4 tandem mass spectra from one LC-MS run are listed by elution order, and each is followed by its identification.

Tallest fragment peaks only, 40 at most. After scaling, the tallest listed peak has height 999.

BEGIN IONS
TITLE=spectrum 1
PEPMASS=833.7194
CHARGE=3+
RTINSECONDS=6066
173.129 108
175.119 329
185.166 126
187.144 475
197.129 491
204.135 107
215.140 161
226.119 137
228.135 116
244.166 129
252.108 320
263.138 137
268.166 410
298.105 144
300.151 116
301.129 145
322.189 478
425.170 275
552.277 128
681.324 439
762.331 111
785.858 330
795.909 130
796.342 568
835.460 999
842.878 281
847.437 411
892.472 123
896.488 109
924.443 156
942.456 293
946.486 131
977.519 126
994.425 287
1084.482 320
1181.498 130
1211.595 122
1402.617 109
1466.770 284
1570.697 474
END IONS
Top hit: LTALDYHNPAGFNC[+57.0215]KDETEFR picked at isotope +1, probability 90%
Monoisotopic mass: 2497.1332 Da
Fragment assignments: 175.119 (y1); 187.144 (a2); 197.129 (b2-H2O); 215.140 (b2); 226.119 (y3 2+); 252.108 (HN internal); 268.166 (b3-H2O); 301.129 (YH internal); 322.189 (y2); 552.277 (y4); 681.324 (y5); 785.858 (y13 2+); 796.342 (y6); 842.878 (y14 2+); 924.443 (y7); 1084.482 (y8); 1181.498 (y9-NH3); 1402.617 (y11); 1570.697 (y13)

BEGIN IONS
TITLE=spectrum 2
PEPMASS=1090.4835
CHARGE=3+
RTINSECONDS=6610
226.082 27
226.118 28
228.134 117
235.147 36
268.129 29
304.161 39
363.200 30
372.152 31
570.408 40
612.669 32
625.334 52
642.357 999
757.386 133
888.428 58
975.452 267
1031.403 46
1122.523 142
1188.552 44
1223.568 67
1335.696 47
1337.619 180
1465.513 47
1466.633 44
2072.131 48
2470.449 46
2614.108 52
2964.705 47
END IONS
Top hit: AGVYPEKDQAENEDGAQENTFSMDPQLER picked at isotope +1, probability 85%
Monoisotopic mass: 3267.4262 Da
Fragment assignments: 226.118 (PQ internal); 228.134 (b3); 304.161 (y2); 372.152 (QEN internal); 625.334 (y5-NH3); 642.357 (y5); 757.386 (y6); 888.428 (y7); 975.452 (y8); 1122.523 (y9); 1188.552 (b11); 1223.568 (y10); 1337.619 (y11); 1466.633 (y12)

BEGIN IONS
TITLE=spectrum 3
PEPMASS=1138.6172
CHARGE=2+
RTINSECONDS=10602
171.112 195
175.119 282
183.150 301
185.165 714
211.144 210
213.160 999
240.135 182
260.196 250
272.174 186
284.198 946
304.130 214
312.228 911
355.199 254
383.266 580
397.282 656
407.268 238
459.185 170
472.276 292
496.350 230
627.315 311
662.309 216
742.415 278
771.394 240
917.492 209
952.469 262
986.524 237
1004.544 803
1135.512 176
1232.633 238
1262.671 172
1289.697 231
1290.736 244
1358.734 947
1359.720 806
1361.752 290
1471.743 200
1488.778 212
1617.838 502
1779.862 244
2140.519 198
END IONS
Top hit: VLVALYEEPEKPNSALDFLK picked at isotope +1, probability 90%
Monoisotopic mass: 2274.2148 Da
Fragment assignments: 171.112 (VA internal); 185.165 (a2); 213.160 (b2); 260.196 (y2); 284.198 (LVA internal); 312.228 (b3); 355.199 (PEK internal); 383.266 (b4); 397.282 (LVAL internal); 407.268 (y3); 496.350 (b5); 917.492 (b8); 986.524 (y9-H2O); 1004.544 (y9); 1358.734 (y12)

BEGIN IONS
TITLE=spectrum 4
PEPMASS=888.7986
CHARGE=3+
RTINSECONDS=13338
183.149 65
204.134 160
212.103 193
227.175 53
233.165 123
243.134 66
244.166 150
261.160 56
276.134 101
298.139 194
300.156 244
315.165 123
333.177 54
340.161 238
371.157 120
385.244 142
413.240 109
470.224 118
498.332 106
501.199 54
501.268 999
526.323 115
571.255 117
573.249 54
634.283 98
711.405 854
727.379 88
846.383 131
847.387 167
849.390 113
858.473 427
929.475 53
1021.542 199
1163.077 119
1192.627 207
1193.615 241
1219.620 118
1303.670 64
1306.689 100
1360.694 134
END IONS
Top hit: LEGLLLGYGSNVSPNQYFPLPAEGK picked at isotope +1, probability 90%
Monoisotopic mass: 2662.3643 Da
Fragment assignments: 204.134 (y2); 212.103 (PN internal); 227.175 (LL internal); 243.134 (b2); 298.139 (PAE internal); 300.156 (b3); 315.165 (y3-H2O); 333.177 (y3); 340.161 (PNQ internal); 385.244 (a4); 413.240 (b4); 498.332 (a5); 501.268 (y5); 526.323 (b5); 711.405 (y7); 858.473 (y8); 1021.542 (y9); 1360.694 (y12)

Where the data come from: The biological source of the sample is Homo sapiens. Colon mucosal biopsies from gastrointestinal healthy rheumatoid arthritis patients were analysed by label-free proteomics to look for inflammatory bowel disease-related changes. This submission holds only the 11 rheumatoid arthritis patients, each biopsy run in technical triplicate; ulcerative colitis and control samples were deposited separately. Conditions of this sample: material: colon mucosa biopsy; clinical group: rheumatoid arthritis, gastrointestinal healthy; method: label-free LC-MS/MS, Q Exactive Plus, positive DDA. Proteins were subjected to digestion with trypsin. Spectra were acquired by HCD fragmentation.